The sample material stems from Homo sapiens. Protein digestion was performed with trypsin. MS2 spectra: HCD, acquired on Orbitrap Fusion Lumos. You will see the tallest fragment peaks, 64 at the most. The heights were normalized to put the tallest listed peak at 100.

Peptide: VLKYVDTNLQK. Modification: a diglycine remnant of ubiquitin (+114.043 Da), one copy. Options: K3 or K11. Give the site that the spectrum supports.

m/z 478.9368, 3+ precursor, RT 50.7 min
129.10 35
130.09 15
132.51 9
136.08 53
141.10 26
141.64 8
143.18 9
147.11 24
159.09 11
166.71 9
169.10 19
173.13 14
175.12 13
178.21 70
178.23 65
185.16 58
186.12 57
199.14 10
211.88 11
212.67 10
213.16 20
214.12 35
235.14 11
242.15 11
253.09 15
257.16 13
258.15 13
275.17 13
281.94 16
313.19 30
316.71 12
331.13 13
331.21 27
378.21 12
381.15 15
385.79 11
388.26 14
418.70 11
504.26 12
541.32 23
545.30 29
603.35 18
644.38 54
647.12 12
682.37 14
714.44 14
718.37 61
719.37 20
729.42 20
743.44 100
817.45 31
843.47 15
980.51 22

The peptide is VLK[GG]YVDTNLQK, with the modification on K3. Checked against y1 at 147.11, y6 at 718.37 and y7 at 817.45: K3 fits, no fit for K11.

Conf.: near certain, 99%
Peak annotations:
129.10 y1-H2O
130.09 y1-NH3
136.08 imm. Y
147.11 y1
185.16 a2
213.16 b2
257.16 y2-H2O
258.15 y2-NH3
275.17 y2
331.13 DTN internal
388.26 y3
603.35 y5
718.37 y6
817.45 y7
980.51 y8